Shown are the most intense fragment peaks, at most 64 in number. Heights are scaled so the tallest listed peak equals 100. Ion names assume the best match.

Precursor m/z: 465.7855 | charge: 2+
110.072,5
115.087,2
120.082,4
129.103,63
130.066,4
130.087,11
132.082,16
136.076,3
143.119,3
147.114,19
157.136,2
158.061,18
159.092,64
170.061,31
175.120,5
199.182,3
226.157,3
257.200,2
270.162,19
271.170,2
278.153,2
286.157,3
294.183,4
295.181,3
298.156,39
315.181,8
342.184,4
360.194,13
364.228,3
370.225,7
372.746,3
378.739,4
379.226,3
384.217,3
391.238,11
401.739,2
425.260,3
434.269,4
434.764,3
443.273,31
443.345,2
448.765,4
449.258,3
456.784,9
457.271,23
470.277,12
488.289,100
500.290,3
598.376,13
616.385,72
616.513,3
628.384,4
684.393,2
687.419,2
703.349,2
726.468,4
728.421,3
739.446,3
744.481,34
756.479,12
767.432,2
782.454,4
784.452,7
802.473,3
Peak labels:
ion	m/z
y1+	147.11
y2+	294.18
y3+	391.24
y4+	488.29
y5+	616.39
y6+	744.48
y6++	372.75
b2+	315.18
b3+	443.27
b6+	784.45
y1-H2O+	129.10
y1-NH3+	130.09
y4-H2O+	470.28
y6-NH3++	364.23
b2-NH3+	298.16
b6-NH3+	767.43
b6-NH3++	384.22
precursor-H2O++	456.78
precursor-NH3++	457.27
int. KP	226.16
int. KK	257.20
int. PPF	342.18
immonium F	120.08
immonium W	159.09
Peptide: WKKPPFK [0.99]
Precursor error: +8.3 ppm
Share of listed intensity explained: 70%
Bonds covered: 6 of 6
Measured neutral mass: 929.556 Da
Specificity: one end was not made by the enzyme
Residues the ladder does not order: none

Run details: The proteins were cleaved with trypsin. Run on Orbitrap Exploris 480, fragmented with HCD.